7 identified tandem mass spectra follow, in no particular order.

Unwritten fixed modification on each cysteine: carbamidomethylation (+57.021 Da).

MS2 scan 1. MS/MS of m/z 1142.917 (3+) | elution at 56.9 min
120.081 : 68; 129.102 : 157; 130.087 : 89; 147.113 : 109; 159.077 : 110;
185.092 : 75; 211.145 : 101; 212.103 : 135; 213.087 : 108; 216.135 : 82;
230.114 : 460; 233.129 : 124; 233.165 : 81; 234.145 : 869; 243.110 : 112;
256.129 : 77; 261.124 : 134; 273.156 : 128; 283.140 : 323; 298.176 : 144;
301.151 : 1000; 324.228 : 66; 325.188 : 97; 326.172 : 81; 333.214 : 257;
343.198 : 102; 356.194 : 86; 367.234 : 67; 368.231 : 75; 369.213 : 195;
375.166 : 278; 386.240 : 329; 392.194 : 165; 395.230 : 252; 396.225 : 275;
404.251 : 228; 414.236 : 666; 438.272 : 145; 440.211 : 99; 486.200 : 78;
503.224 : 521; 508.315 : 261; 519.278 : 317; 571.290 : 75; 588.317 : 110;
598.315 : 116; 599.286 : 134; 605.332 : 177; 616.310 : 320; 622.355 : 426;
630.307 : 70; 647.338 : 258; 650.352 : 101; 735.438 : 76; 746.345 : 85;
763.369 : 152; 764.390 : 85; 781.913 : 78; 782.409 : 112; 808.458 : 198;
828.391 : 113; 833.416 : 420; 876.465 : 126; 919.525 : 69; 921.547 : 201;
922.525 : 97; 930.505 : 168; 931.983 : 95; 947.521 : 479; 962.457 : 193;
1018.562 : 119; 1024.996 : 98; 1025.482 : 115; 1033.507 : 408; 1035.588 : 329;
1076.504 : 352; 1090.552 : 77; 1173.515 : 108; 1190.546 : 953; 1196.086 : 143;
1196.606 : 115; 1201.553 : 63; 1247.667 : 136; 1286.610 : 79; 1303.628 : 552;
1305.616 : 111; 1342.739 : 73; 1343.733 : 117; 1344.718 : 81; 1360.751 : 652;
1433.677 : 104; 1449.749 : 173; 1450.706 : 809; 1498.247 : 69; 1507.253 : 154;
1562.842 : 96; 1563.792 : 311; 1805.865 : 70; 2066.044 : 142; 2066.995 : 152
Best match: SAAALPSPILNPDIPYNQLFINNEWQDAVSK picked at isotope +1
Est. probability: 90%
Fragment ions:
F immonium	120.08
y1-H2O	129.10
y1-NH3	130.09
y1	147.11
b2	159.08
PS internal	185.09
LP internal	211.15
b3-H2O	212.10
PD internal	213.09
y2-H2O	216.14
b3	230.11
PY-CO internal	233.13
y2	234.15
NQ internal	243.11
PY internal	261.12
a4	273.16
b4-H2O	283.14
LPS internal	298.18
b4	301.15
PIL internal	324.23
LNP internal	325.19
PDI internal	326.17
y3	333.21
NQL internal	356.19
ALPS internal	369.21
PYN internal	375.17
y4-H2O	386.24
LPSP internal	395.23
b5-H2O	396.23
y4	404.25
b5	414.24
PILN internal	438.27
LNPD internal	440.21
PYNQ internal	503.22
PSPIL internal	508.32
y5	519.28
b7	598.32
PYNQL internal	616.31
PSPILN internal	622.36
y6-NH3	630.31
y6	647.34
PILNPD internal	650.35
b9	808.46
y7	833.42
b10	921.55
y8	962.46
b11-NH3	1018.56
y17-NH3(2+)	1025.00
y17(2+)	1033.51
b11	1035.59
y9	1076.50
y10-NH3	1173.52
y10	1190.55
y20(2+)	1196.09
b13	1247.67
y11-NH3	1286.61
y11	1303.63
b14-H2O	1342.74
b14-NH3	1343.73
b14	1360.75
y12-NH3	1433.68
y12	1450.71
y26-NH3(2+)	1498.25
y13	1563.79

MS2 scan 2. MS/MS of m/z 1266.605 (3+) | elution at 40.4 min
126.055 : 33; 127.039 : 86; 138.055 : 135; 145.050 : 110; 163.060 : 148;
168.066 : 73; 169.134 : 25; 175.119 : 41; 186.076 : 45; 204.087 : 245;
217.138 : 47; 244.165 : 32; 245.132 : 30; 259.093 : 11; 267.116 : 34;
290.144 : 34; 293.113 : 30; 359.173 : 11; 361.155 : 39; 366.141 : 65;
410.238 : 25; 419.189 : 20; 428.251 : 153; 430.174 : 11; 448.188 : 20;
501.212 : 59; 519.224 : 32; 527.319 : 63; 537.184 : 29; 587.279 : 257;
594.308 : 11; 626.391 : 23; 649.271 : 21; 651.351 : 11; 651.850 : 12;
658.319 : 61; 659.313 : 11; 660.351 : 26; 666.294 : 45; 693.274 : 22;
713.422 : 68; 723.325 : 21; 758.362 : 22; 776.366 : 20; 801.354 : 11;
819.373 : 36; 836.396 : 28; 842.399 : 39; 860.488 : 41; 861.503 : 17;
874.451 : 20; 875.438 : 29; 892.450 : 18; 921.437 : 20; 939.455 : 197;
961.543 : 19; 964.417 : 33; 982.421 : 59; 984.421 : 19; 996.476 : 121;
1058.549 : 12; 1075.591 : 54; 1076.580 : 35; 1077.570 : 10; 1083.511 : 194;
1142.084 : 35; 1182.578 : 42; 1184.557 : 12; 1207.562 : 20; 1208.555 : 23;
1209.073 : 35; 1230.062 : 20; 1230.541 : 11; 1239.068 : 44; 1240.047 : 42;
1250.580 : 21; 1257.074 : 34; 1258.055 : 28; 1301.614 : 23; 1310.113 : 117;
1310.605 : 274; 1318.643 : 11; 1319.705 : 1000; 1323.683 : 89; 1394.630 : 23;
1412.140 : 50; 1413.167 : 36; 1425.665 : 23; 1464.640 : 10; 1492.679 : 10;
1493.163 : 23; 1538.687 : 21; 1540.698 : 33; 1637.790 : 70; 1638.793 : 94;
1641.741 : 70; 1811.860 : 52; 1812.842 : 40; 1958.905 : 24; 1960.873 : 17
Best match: [Acetyl]-DPLKNQDEINKNVMSAFGLTDDQVSGPPSAPAEDR
Est. probability: 90%
Fragment ions:
y1	175.12
y2	290.14
y3	419.19
y5	587.28
y6	658.32
y8	842.40
y9-H2O	921.44
y9	939.46
y10	996.48
y11	1083.51
y12	1182.58
y14	1425.67
y15	1540.70
y16	1641.74
y18	1811.86
y19	1958.91

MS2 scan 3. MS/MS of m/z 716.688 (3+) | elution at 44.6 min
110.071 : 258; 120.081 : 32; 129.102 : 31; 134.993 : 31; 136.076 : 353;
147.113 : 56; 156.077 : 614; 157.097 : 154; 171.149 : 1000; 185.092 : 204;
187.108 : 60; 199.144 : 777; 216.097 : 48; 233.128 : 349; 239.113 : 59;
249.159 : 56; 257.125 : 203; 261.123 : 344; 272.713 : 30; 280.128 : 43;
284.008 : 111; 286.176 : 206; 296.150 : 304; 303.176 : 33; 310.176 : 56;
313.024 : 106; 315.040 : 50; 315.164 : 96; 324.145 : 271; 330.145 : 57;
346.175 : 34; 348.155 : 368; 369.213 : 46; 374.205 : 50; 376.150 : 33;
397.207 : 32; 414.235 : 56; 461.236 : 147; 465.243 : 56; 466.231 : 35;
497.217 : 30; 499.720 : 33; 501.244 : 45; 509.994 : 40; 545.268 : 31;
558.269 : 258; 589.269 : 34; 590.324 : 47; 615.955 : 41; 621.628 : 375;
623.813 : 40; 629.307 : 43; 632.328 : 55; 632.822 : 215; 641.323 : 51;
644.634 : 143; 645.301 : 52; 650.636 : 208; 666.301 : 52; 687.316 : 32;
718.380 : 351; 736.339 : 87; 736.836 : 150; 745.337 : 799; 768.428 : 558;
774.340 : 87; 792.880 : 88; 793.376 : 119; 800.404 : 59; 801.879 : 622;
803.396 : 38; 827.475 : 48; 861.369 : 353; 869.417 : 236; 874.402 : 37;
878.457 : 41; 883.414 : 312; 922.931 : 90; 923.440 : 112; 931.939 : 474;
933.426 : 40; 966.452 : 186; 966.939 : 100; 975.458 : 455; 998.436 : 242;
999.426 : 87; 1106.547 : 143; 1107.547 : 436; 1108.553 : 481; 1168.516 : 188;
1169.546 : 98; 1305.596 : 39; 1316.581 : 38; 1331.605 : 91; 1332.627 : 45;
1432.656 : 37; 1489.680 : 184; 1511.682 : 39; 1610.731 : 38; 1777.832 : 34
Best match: VVSPYLGTYGLHSSEGPFTH
Est. probability: 99%
Fragment ions:
H immonium	110.07
F immonium	120.08
Y immonium	136.08
y1	156.08
SP-CO internal	157.10
a2	171.15
SP internal	185.09
VS internal	187.11
b2	199.14
PY-CO internal	233.13
y2-H2O	239.11
y2	257.13
PY internal	261.12
b3	286.18
SPY-H2O internal	330.15
PFT internal	346.18
SPY internal	348.16
PYL internal	374.21
SPYL internal	461.24
y9(2+)	499.72
y4	501.24
y5	558.27
y17(3+)	621.63
y18(3+)	650.64
y12(2+)	666.30
y6	687.32
y14-H2O(2+)	736.34
y14-H2O(2+) isotope	736.84
y14(2+)	745.34
y7	774.34
y15-H2O(2+)	792.88
y15-H2O(2+) isotope	793.38
y15(2+)	801.88
y8	861.37
y16-H2O(2+)	874.40
y16(2+)	883.41
y17-H2O(2+)	922.93
y17-H2O(2+) isotope	923.44
y17(2+)	931.94
y18-H2O(2+)	966.45
y18(2+)	975.46
y9	998.44
y12	1331.61
y13	1432.66
y14	1489.68

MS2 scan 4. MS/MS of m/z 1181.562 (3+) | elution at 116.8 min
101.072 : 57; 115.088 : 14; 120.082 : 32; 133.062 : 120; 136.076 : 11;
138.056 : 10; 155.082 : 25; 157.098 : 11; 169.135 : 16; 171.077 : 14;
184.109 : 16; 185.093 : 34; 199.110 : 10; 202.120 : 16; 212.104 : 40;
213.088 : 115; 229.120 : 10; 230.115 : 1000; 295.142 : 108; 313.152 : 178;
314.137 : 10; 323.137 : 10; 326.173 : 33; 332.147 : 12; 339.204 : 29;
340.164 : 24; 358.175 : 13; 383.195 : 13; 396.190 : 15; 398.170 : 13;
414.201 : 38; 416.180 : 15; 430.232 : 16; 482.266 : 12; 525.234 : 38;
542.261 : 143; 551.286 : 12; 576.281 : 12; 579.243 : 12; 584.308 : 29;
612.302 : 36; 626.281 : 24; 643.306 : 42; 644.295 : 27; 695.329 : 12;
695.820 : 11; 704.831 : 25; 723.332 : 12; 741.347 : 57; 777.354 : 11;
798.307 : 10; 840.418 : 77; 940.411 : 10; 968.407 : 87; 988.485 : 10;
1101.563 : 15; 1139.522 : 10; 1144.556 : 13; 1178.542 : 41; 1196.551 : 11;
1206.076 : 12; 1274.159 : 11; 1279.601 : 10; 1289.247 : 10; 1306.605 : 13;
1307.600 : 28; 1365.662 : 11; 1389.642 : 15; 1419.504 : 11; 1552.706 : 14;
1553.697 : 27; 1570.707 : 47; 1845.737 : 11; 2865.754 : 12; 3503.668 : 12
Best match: GIGEWHCQPLQTYPSSSGPVEVFITETPSQPN
Est. probability: 90%
Fragment ions:
Q immonium	101.07
F immonium	120.08
y1	133.06
Y immonium	136.08
GP internal	155.08
PS-CO internal	157.10
PS internal	185.09
TP internal	199.11
y2-H2O	212.10
y2-NH3	213.09
VE internal	229.12
y2	230.12
PSQ-H2O internal	295.14
PSQ internal	313.15
TET-H2O internal	314.14
PVE internal	326.17
TET internal	332.15
QPL internal	339.20
y3-H2O	340.16
y3	358.18
GPVE internal	383.20
TPSQ internal	414.20
PSSSG internal	416.18
y5-NH3	525.23
y5	542.26
y6-NH3	626.28
y6	643.31
b12-H2O(2+)	695.33
b12-NH3(2+)	695.82
b13-NH3(2+)	777.35
a8	940.41
b8	968.41
b10	1178.54
b22-H2O(2+)	1196.55
b11	1306.61
b12-H2O	1389.64
b13-H2O	1552.71
b13-NH3	1553.70
b13	1570.71

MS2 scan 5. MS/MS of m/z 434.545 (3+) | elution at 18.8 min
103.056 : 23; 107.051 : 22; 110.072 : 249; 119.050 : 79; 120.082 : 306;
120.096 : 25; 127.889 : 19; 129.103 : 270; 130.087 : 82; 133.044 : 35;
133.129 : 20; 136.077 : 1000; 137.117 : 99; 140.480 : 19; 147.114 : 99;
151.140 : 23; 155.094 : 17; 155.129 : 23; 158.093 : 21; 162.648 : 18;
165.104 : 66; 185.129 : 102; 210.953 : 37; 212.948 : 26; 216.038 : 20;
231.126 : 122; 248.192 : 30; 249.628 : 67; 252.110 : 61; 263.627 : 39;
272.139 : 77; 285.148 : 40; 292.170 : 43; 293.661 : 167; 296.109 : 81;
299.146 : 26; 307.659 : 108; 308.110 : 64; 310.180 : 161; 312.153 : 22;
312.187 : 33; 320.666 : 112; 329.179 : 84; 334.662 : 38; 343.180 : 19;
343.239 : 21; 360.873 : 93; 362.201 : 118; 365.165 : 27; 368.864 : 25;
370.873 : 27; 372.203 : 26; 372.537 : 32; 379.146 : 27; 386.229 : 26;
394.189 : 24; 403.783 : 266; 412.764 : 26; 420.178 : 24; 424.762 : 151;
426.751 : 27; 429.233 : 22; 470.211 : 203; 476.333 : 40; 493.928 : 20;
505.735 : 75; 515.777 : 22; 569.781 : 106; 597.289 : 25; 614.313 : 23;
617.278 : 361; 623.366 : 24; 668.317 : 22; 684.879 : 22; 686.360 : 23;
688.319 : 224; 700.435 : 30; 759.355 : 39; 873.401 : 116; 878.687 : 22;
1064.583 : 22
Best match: YKHNAAFCYK
Est. probability: 99%
Fragment ions:
H immonium	110.07
F immonium	120.08
y1-H2O	129.10
y1-NH3	130.09
C(cam) immonium	133.04
Y immonium	136.08
y1	147.11
HN internal	252.11
b4-NH3(2+)	263.63
b4(2+)	272.14
b2	292.17
b5-NH3(2+)	299.15
b5(2+)	307.66
FC internal	308.11
y2	310.18
b6-NH3(2+)	334.66
b6(2+)	343.18
AFC internal	379.15
HNAA internal	394.19
b3	429.23
y3	470.21
y8(2+)	505.74
y9(2+)	569.78
b5-NH3	597.29
b5	614.31
y4	617.28
b6-NH3	668.32
y5	688.32
y6	759.36
y7	873.40

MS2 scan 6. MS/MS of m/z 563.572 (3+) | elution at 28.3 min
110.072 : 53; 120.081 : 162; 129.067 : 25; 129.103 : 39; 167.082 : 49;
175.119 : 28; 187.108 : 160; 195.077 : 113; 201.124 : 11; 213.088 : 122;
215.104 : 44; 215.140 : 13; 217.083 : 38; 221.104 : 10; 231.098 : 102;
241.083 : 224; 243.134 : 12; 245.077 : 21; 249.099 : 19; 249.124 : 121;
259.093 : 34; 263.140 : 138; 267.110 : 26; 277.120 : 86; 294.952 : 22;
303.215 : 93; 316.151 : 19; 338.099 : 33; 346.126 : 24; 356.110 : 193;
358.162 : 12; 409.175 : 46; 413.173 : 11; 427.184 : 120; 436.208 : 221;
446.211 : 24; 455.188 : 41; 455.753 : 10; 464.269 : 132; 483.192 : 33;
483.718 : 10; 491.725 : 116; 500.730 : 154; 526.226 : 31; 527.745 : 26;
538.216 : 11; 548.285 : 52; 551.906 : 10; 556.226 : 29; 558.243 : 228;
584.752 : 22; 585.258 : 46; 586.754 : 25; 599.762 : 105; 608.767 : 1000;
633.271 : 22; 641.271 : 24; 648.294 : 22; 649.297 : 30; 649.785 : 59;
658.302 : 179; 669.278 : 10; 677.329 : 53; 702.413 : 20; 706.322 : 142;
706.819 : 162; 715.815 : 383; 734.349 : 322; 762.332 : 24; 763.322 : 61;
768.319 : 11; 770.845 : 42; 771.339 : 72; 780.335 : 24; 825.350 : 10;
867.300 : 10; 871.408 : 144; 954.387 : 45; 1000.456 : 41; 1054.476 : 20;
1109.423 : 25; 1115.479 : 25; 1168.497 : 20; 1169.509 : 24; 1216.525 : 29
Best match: EEDVTDEHGEREPF
Est. probability: 99%
Fragment ions:
H immonium	110.07
F immonium	120.08
DV-CO internal	187.11
VT internal	201.12
DV internal	215.10
TD internal	217.08
a2	231.10
b2-H2O	241.08
ED internal	245.08
EH-H2O internal	249.10
b2	259.09
y2	263.14
EH internal	267.11
DVT internal	316.15
a3	346.13
b3-H2O	356.11
y7(2+)	436.21
y8-H2O(2+)	491.73
y8(2+)	500.73
y4	548.29
b5-H2O	556.23
y9(2+)	558.24
y10-H2O(2+)	599.76
y10(2+)	608.77
y11-H2O(2+)	649.30
y11-NH3(2+)	649.79
y11(2+)	658.30
y5	677.33
y12(2+)	715.82
y6	734.35
y13-H2O(2+)	771.34
y13(2+)	780.34
y7	871.41
y8	1000.46
y9	1115.48
y10	1216.53

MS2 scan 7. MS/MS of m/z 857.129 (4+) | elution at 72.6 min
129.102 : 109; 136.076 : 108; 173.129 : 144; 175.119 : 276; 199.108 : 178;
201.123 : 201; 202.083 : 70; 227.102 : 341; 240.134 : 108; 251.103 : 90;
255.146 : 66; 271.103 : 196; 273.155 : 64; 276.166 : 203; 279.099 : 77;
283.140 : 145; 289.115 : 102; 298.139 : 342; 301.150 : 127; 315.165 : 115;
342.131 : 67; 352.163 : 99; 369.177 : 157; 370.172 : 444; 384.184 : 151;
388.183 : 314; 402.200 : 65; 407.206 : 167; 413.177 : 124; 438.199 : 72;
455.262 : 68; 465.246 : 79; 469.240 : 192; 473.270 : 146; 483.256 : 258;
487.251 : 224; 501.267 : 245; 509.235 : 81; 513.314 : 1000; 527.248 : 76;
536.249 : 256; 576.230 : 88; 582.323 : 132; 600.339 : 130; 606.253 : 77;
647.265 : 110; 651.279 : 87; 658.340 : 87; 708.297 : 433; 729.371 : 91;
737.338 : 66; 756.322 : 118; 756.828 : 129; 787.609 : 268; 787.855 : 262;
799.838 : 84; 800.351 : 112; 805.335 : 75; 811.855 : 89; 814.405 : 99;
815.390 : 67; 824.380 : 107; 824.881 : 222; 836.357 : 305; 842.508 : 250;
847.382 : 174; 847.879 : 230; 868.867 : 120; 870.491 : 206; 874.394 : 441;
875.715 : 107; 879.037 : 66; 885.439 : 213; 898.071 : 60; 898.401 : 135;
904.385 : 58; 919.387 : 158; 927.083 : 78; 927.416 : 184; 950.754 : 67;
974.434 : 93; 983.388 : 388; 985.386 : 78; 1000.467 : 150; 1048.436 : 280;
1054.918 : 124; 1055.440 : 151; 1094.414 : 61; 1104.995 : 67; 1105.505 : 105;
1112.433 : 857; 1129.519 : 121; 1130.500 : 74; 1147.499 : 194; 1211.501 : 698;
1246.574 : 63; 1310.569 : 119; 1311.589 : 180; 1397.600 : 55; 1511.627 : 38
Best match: YDPEAASAPGSGNPCHEASAAQKEN[Deamidated]AGEDPGLAR
Est. probability: 90%
Fragment ions:
Y immonium	136.08
y1	175.12
a2	251.10
b2	279.10
y5	513.31
b5	576.23
b6	647.27
y32(4+)	787.61
y32(4+) isotope	787.86
b8	805.34
y8	814.41
y26(3+)	874.39
y9	885.44
y27(3+)	898.07
y27(3+) isotope	898.40
y28(3+)	927.08
y28(3+) isotope	927.42
y29(3+)	950.75
y30(3+)	974.43
y10	1000.47
y21(2+)	1105.00
y21(2+) isotope	1105.51
y11	1129.52
Likely interfering peptide: ISGGSVVEM[Oxidation]QGDEMTR (2+, m/z 856.38): b2 201.12, y2 276.17, b4 315.17, b5 402.20, y3 407.21, b6 501.27, y4 536.25, y5 651.28, y6 708.30, y7 836.36, y8 983.39, y9 1112.43, y10 1211.50, y11 1310.57, y12 1397.60

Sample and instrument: The sample comes from Homo sapiens. Ions fragmented via HCD.